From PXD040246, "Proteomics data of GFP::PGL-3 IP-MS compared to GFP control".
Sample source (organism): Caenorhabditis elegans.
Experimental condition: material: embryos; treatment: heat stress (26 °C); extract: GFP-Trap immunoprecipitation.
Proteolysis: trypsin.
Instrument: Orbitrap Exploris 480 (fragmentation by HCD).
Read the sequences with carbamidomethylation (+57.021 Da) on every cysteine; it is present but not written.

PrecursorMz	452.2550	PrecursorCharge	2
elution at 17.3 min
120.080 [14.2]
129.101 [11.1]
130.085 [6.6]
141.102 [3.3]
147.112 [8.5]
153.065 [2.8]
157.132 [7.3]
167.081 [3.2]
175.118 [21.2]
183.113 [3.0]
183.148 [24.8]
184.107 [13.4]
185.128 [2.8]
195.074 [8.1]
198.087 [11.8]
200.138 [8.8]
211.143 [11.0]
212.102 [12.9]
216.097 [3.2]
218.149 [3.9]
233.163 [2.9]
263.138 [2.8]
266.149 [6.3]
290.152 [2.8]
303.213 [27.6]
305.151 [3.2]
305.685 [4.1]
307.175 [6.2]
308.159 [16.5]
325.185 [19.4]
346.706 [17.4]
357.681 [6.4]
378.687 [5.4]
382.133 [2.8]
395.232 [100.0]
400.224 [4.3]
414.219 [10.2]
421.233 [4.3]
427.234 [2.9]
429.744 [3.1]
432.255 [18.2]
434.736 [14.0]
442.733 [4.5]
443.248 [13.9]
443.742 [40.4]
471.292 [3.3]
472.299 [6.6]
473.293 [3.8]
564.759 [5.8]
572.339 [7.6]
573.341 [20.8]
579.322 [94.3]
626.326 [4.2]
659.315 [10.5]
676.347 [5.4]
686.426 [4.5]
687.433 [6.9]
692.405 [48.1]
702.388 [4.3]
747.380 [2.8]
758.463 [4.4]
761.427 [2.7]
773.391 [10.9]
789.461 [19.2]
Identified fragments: {"y1 +R": 175.118, "y2 +K": 303.213, "y3 +E": 432.255, "y4 +F": 579.322, "y5 +L": 692.405, "y5²⁺": 346.706, "y6 +P": 789.461, "y6²⁺": 395.232, "b2 +NP": 212.102, "b3 +L": 325.185, "b2-NH3": 195.074, "b3-H2O": 307.175, "b3-NH3": 308.159, "a2": 184.107, "p-H2O²⁺": 443.248, "p-NH3²⁺": 443.742, "internal PL-CO": 183.148, "internal PL": 211.143, "F immonium": 120.080}
Leading candidate: NPLFEKR, probability 0.99
Modified residues: none
Formula: C41H66N12O11
Theoretical neutral mass: 902.4974 Da
Mass error: -2.2 ppm
Share of listed intensity explained: 67%
Backbone bonds with an ion: 6 of 6
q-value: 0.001
From protein: Large ribosomal subunit protein eL8 (rpl-7A, Q966C6)
Organism: Caenorhabditis elegans
Residues the ladder does not order: none